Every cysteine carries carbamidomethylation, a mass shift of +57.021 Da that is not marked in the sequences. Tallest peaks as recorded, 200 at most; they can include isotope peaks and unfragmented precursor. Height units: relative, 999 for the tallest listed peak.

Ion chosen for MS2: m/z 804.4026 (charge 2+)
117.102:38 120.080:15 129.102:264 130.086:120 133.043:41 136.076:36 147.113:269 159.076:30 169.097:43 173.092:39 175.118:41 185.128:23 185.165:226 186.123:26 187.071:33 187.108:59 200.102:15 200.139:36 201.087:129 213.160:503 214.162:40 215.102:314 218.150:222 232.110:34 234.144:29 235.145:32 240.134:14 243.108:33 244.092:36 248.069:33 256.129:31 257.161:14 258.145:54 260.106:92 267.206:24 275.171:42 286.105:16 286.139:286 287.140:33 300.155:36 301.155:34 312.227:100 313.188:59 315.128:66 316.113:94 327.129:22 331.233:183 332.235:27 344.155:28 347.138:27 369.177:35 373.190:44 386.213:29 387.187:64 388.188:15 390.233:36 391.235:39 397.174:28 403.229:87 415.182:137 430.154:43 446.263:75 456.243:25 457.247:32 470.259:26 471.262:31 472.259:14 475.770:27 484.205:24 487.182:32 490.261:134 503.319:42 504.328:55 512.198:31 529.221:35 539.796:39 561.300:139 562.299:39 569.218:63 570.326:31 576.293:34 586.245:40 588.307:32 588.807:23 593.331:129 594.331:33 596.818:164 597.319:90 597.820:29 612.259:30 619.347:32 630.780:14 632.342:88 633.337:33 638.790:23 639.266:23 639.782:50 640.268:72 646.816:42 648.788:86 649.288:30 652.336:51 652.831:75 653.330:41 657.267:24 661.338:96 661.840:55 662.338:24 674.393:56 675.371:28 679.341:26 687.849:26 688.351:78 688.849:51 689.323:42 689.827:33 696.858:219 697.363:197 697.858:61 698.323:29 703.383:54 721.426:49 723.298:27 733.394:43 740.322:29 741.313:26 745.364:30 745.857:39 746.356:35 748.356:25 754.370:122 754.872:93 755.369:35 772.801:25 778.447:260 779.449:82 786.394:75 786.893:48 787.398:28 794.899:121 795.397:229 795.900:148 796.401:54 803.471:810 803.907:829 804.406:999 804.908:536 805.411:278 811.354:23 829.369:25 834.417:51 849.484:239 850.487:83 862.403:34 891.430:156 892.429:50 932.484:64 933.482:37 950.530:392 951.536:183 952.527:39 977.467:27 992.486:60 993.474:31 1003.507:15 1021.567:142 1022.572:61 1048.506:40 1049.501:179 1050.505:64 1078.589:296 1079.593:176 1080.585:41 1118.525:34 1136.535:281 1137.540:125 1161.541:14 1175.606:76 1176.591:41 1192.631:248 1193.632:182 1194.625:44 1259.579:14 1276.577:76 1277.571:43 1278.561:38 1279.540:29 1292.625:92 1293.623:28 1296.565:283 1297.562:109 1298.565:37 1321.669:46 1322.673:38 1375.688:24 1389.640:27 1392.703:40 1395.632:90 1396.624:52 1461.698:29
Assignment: VLVCSGTGCIASGAQK
How sure: 0.90
Modified residues: only the fixed ones
Formula: C65H114N20O23S2
Calculated mass: 1606.7807 Da
Intensity explained: 26%
Backbone bonds with an ion: 12 of 15
Observed mass: 1606.791 Da
Order not fixed by the main ion series: V1-L2, C9-I10, G13-A14
Labelled peaks: y1-H2O+ (129.102) | y1-NH3+ (130.086) | Imm-C(cam) (133.043) | y1+ (147.113) | a2+ (185.165) | b2+ (213.160) | b2+ 13C (214.162) | y2-H2O+ (257.161) | y2-NH3+ (258.145) | y2+ (275.171) | b3+ (312.227) | int. SGAQ (344.155) | int. VCS (347.138) | int. LVC (373.190) | y4+ (403.229) | b4+ (472.259) | y5+ (490.261) | y6+ (561.300) | y6+ 13C (562.299) | y13-H2O++ (639.782) | y13-NH3++ (640.268) | y13++ (648.788) | y13++ 13C (649.288) | y14-H2O++ (689.323) | y14-H2O++ 13C (689.827) | y14++ (698.323) | y15-H2O++ (745.857) | y15-H2O++ 13C (746.356) | precursor-H2O++ (795.397) | precursor-H2O++ 13C (795.900) | precursor-H2O++ 13C2 (796.401) | y8+ (834.417) | y9+ (891.430) | y9+ 13C (892.429) | y10+ (992.486) | y11+ (1049.501) | y11+ 13C (1050.505) | b11+ (1118.525) | y12+ (1136.535) | y12+ 13C (1137.540) | y13-NH3+ (1279.540) | y13+ (1296.565) | y13+ 13C (1297.562) | y13+ 13C2 (1298.565) | y14+ (1395.632) | y14+ 13C (1396.624)

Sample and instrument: Digestion was done with trypsin.